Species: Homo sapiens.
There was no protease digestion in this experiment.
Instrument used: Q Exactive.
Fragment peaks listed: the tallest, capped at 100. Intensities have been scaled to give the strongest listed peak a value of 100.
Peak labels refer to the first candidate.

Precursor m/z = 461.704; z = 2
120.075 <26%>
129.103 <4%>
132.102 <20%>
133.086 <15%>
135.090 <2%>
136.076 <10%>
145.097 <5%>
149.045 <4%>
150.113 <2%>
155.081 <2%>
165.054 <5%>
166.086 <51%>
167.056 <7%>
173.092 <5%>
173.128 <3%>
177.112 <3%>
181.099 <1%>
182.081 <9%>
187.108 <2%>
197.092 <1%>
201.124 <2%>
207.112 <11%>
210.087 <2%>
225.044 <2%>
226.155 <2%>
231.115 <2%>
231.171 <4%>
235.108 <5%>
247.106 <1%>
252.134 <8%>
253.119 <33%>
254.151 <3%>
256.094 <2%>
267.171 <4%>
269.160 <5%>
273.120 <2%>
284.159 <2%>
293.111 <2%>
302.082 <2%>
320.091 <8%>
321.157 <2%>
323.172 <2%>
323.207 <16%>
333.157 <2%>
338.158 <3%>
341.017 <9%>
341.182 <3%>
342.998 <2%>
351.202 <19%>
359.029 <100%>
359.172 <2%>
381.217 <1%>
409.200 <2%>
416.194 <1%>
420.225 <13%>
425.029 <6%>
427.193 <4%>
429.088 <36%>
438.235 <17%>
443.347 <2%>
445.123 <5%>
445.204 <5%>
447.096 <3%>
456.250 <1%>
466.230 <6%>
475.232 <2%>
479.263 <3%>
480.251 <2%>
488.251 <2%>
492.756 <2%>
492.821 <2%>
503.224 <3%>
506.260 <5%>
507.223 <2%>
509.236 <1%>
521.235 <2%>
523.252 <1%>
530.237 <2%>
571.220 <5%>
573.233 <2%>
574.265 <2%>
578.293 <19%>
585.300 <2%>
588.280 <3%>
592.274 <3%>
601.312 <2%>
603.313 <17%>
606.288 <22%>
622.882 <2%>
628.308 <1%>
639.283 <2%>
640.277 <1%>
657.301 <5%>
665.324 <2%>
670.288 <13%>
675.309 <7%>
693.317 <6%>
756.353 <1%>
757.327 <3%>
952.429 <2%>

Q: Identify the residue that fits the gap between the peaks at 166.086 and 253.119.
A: The gap amounts to 87.033; the matching residue is serine (S) at residue mass 87.032.

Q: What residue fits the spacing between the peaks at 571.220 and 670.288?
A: The difference is 99.068, which corresponds to valine (V), residue mass 99.068.

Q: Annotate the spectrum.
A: {"y_1 +F": 166.086, "y_2 +S": 253.119, "y_5 +PGV": 506.260, "y_6 +P": 603.313, "b_3 +DGM[+15.9949]": 320.091, "b_6 +PPG": 571.220, "b_7 +V": 670.288, "b_8 +S": 757.327, "y_2-18": 235.108, "y_5-18": 488.251, "y_6-18": 585.300, "b_3-64": 256.094, "b_3-18": 302.082, "b_6-64": 507.223, "b_7-64": 606.288, "b_8-64": 693.317, "internal PPG": 252.134, "internal PGV": 254.151, "internal PGVS": 341.182, "internal PPGV": 351.202, "internal PPGVS": 438.235}

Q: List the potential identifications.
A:
* DGM[+15.9949]PPGVSF (very high)